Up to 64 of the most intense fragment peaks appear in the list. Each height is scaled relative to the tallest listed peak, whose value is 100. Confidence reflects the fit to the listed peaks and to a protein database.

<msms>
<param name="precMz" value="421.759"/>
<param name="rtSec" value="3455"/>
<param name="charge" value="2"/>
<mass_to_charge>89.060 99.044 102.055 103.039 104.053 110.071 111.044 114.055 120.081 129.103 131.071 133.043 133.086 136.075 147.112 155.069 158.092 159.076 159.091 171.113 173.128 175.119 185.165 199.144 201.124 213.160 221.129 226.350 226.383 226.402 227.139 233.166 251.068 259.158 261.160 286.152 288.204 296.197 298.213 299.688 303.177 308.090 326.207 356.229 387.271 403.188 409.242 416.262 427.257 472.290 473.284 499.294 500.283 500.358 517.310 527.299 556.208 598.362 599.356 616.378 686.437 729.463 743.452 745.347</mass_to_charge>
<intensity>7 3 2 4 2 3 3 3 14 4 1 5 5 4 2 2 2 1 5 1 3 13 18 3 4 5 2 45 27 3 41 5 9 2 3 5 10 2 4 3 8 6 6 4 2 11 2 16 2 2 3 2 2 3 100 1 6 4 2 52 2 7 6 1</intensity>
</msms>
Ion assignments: 114.055 is b1 | 158.092 is y1-NH3 | 173.128 is internal VT-CO | 175.119 is y1 | 185.165 is internal LV-CO | 199.144 is a2 | 201.124 is internal VT | 213.160 is internal LV | 227.139 is b2 | 259.158 is y4 2+ | 286.152 is y2-NH3 | 298.213 is a3 | 299.688 is y5-H2O 2+ | 303.177 is y2 | 326.207 is b3 | 356.229 is y6-H2O 2+ | 409.242 is b4-H2O | 416.262 is y3 | 427.257 is b4 | 499.294 is y4-H2O | 500.283 is y4-NH3 | 517.310 is y4 | 598.362 is y5-H2O | 599.356 is y5-NH3 | 616.378 is y5 | 729.463 is y6
Proposed sequence: (ac)-ALVTLQR (99%)
Modifications: acetylation on the N-terminus
Formula: C37H67N11O11
Protein: Protein phosphatase Slingshot homolog 1 (SSH1, Q8WYL5)
Protein positions: 2-8
Precursor neutral mass: 841.503 Da

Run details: In terms of species, the sample is from Homo sapiens. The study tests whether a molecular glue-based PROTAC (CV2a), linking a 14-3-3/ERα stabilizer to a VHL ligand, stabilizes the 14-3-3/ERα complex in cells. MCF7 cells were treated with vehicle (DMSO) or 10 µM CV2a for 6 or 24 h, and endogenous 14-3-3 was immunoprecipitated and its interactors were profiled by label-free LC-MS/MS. Experimental condition: strain: MCF7; material: cells; extract: pan-14-3-3 immunoprecipitation. Proteolytic enzyme: trypsin. Fragmentation: HCD; instrument: Orbitrap Exploris 480.